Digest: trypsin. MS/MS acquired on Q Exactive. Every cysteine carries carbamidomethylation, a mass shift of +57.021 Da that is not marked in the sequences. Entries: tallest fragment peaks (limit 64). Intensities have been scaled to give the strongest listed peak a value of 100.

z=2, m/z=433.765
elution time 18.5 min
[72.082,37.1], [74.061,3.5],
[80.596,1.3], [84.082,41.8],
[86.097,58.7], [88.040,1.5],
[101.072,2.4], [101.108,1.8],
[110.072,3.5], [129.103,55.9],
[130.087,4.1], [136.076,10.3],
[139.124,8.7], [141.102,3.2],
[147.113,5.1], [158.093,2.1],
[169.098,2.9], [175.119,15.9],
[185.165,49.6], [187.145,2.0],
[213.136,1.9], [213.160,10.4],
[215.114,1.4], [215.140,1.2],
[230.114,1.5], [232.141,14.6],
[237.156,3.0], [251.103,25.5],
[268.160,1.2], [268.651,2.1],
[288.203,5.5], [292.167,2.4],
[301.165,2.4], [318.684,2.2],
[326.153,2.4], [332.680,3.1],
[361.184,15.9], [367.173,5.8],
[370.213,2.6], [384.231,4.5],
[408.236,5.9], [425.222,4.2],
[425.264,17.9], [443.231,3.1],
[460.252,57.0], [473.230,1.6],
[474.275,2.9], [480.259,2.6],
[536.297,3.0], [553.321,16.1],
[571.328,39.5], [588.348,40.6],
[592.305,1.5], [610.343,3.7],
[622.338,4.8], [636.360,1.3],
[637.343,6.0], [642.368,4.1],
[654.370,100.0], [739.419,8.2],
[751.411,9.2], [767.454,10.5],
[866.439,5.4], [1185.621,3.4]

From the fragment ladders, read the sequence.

From precursor m/z 433.765 and charge 2+, the neutral mass comes to 865.515 Da.

y series read C-terminus first; origin at water plus a proton (19.018):
y1 175.119: +156.101 = R
y2 288.203: +113.084 = L/I
y3 425.264: +137.061 = H
y4 553.321: +128.057 = Q
y5 654.370: +101.049 = T
y6 767.454: +113.084 = L/I
End of the y ladder to MH+: 99.07 = V

The matched peptide is VITQHIR, calculated mass 865.513 Da. Note that the steps do not separate L from I.

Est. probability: 99%
Fragment annotation: 175.12 (y1), 288.20 (y2), 425.26 (y3), 553.32 (y4), 654.37 (y5), 767.45 (y6), 384.23 (y6^2), 213.16 (b2), 158.09 (y1-NH3), 408.24 (y3-NH3), 536.30 (y4-NH3), 268.65 (y4-NH3^2), 636.36 (y5-H2O), 637.34 (y5-NH3), 318.68 (y5-H2O^2), 185.17 (a2), 187.15 (IT-CO internal), 215.14 (IT internal), 230.11 (TQ internal), 367.17 (TQH internal), 480.26 (ITQH internal), 72.08 (immonium V), 74.06 (immonium T), 86.10 (immonium L/I), 101.07 (immonium Q), 110.07 (immonium H)
Likely also present: KPAPPMVK (2+, m/z 434.26): 147.11 (y1), 474.28 (y4), 571.33 (y5), 622.34 (b6), 642.37 (y6), 739.42 (y7)